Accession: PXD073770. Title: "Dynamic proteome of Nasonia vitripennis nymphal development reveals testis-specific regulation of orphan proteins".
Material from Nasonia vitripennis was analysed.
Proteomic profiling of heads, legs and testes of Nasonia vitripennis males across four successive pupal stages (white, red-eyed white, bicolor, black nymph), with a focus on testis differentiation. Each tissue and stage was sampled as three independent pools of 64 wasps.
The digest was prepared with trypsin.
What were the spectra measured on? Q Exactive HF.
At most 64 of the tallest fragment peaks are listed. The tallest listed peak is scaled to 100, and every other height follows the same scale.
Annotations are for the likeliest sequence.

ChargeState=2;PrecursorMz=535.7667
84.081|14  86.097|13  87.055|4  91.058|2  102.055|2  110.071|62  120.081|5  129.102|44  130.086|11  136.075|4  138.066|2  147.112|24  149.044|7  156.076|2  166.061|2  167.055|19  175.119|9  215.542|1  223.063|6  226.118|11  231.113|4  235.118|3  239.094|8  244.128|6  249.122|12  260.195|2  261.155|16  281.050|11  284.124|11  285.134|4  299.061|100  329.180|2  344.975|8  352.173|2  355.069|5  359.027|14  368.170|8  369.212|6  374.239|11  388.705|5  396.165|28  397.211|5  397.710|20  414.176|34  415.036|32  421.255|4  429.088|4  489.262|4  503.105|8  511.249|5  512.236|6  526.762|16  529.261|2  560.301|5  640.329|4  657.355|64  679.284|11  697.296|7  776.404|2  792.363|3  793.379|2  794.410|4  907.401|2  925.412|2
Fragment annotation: y1 147.112, y2 261.155, y3 374.239, y4 489.262, y5 560.301, y6 657.355, y6++ 329.180, y7 794.410, y7++ 397.710, b3 414.176, b6 697.296, y1-H2O 129.102, y1-NH3 130.086, y2-NH3 244.128, y6-NH3 640.329, y7-H2O 776.404, y7-H2O++ 388.705, b3-H2O 396.165, b6-H2O 679.284, b7-H2O 792.363, a1 102.055, a2 249.122, prec-H2O++ 526.762, internal HP 235.118, internal PAD 284.124, internal FH 285.134, internal PADIN 511.249, immonium K-NH3 84.081, immonium L/I 86.097, immonium N 87.055, immonium H 110.071, immonium F 120.081
Rank 1: EFHPADINK, 99%
Mods: none
Monoisotopic mass: 1069.5193 Da
Precursor error: -0.4 ppm
Intensity explained: 60%
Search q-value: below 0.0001
Protein match: Motile sperm domain-containing protein 2 (A0A7M6UF45)
Neutral mass: 1069.519 Da
Residues the ladder does not order: E1-F2